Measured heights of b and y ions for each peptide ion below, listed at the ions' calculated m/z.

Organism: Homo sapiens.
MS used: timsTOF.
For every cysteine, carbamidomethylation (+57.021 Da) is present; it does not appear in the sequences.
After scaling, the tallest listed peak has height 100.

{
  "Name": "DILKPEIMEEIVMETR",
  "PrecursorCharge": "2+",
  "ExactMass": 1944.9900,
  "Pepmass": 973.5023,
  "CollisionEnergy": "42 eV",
  "msms": [
  {"mz": 229.118, "h": 100, "ann": "b2"},
  {"mz": 536.250, "h": 94, "ann": "y4"},
  {"mz": 748.402, "h": 81, "ann": "y6"},
  {"mz": 567.350, "h": 61, "ann": "b5"},
  {"mz": 342.202, "h": 51, "ann": "b3"},
  {"mz": 809.477, "h": 43, "ann": "b7"},
  {"mz": 1476.707, "h": 38, "ann": "y12"},
  {"mz": 877.445, "h": 27, "ann": "y7"},
  {"mz": 1137.528, "h": 24, "ann": "y9"},
  {"mz": 635.318, "h": 18, "ann": "y5"}
]
}

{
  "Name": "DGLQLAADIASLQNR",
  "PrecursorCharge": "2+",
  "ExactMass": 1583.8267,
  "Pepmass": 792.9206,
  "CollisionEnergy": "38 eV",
  "msms": [
  {"mz": 688.374, "h": 100, "ann": "y6"},
  {"mz": 617.337, "h": 88, "ann": "y5"},
  {"mz": 1058.559, "h": 74, "ann": "y10"},
  {"mz": 598.320, "h": 64, "ann": "b6"},
  {"mz": 987.522, "h": 60, "ann": "y9"},
  {"mz": 527.282, "h": 56, "ann": "b5"},
  {"mz": 897.468, "h": 52, "ann": "b9"},
  {"mz": 669.357, "h": 44, "ann": "b7"},
  {"mz": 414.198, "h": 40, "ann": "b4"},
  {"mz": 784.384, "h": 39, "ann": "b8"},
  {"mz": 417.220, "h": 39, "ann": "y3"},
  {"mz": 286.140, "h": 34, "ann": "b3"},
  {"mz": 1299.702, "h": 32, "ann": "y12"},
  {"mz": 1171.643, "h": 32, "ann": "y11"},
  {"mz": 530.305, "h": 31, "ann": "y4"},
  {"mz": 1168.621, "h": 30, "ann": "b12"},
  {"mz": 916.485, "h": 28, "ann": "y8"},
  {"mz": 1055.537, "h": 22, "ann": "b11"},
  {"mz": 801.458, "h": 18, "ann": "y7"},
  {"mz": 968.505, "h": 14, "ann": "b10"}
]
}

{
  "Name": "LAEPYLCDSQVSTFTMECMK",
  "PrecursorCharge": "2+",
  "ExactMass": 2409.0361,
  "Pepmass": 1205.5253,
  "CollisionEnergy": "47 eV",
  "msms": [
  {"mz": 1049.461, "h": 100, "ann": "b9"},
  {"mz": 567.227, "h": 85, "ann": "y4"},
  {"mz": 1177.519, "h": 74, "ann": "b10"},
  {"mz": 1276.588, "h": 73, "ann": "b11"},
  {"mz": 438.184, "h": 71, "ann": "y3"},
  {"mz": 1233.531, "h": 70, "ann": "y10"},
  {"mz": 1363.620, "h": 63, "ann": "b12"},
  {"mz": 799.315, "h": 58, "ann": "y6"},
  {"mz": 1134.463, "h": 56, "ann": "y9"},
  {"mz": 574.287, "h": 52, "ann": "b5"},
  {"mz": 698.267, "h": 51, "ann": "y5"},
  {"mz": 687.371, "h": 42, "ann": "b6"},
  {"mz": 962.429, "h": 38, "ann": "b8"},
  {"mz": 1563.649, "h": 38, "ann": "y13"}
]
}

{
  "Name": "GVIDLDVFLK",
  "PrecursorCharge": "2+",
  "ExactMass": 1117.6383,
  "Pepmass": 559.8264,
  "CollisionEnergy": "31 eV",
  "msms": [
  {"mz": 849.472, "h": 100, "ann": "y7"},
  {"mz": 621.361, "h": 43, "ann": "y5"},
  {"mz": 734.445, "h": 41, "ann": "y6"},
  {"mz": 385.208, "h": 33, "ann": "b4"},
  {"mz": 962.556, "h": 30, "ann": "y8"},
  {"mz": 270.181, "h": 19, "ann": "b3"},
  {"mz": 407.265, "h": 18, "ann": "y3"},
  {"mz": 506.334, "h": 17, "ann": "y4"},
  {"mz": 260.197, "h": 16, "ann": "y2"},
  {"mz": 613.319, "h": 16, "ann": "b6"},
  {"mz": 712.388, "h": 11, "ann": "b7"},
  {"mz": 972.540, "h": 6, "ann": "b9"}
]
}

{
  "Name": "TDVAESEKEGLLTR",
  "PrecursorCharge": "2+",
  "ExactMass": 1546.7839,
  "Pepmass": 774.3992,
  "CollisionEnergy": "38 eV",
  "msms": [
  {"mz": 1032.568, "h": 100, "ann": "y9"},
  {"mz": 316.150, "h": 75, "ann": "b3"},
  {"mz": 516.230, "h": 59, "ann": "b5"},
  {"mz": 389.251, "h": 56, "ann": "y3"},
  {"mz": 732.305, "h": 54, "ann": "b7"},
  {"mz": 603.262, "h": 52, "ann": "b6"},
  {"mz": 989.442, "h": 40, "ann": "b9"},
  {"mz": 559.356, "h": 36, "ann": "y5"},
  {"mz": 945.536, "h": 35, "ann": "y8"},
  {"mz": 688.399, "h": 30, "ann": "y6"},
  {"mz": 502.335, "h": 29, "ann": "y4"},
  {"mz": 816.494, "h": 26, "ann": "y7"},
  {"mz": 1161.611, "h": 22, "ann": "y10"},
  {"mz": 387.187, "h": 21, "ann": "b4"},
  {"mz": 1232.648, "h": 18, "ann": "y11"}
]
}

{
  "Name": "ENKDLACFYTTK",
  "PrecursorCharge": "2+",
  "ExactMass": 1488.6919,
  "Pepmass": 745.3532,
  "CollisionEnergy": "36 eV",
  "msms": [
  {"mz": 659.340, "h": 100, "ann": "y5"},
  {"mz": 1003.492, "h": 99, "ann": "y8"},
  {"mz": 1343.594, "h": 96, "ann": "b11"},
  {"mz": 1118.519, "h": 93, "ann": "y9"},
  {"mz": 512.271, "h": 88, "ann": "y4"},
  {"mz": 487.215, "h": 84, "ann": "b4"},
  {"mz": 890.408, "h": 67, "ann": "y7"},
  {"mz": 831.367, "h": 60, "ann": "b7"},
  {"mz": 349.208, "h": 58, "ann": "y3"},
  {"mz": 248.160, "h": 57, "ann": "y2"},
  {"mz": 600.299, "h": 57, "ann": "b5"},
  {"mz": 1360.657, "h": 50, "ann": "y11"},
  {"mz": 671.336, "h": 48, "ann": "b6"},
  {"mz": 1246.614, "h": 46, "ann": "y10"},
  {"mz": 819.371, "h": 41, "ann": "y6"},
  {"mz": 978.435, "h": 39, "ann": "b8"}
]
}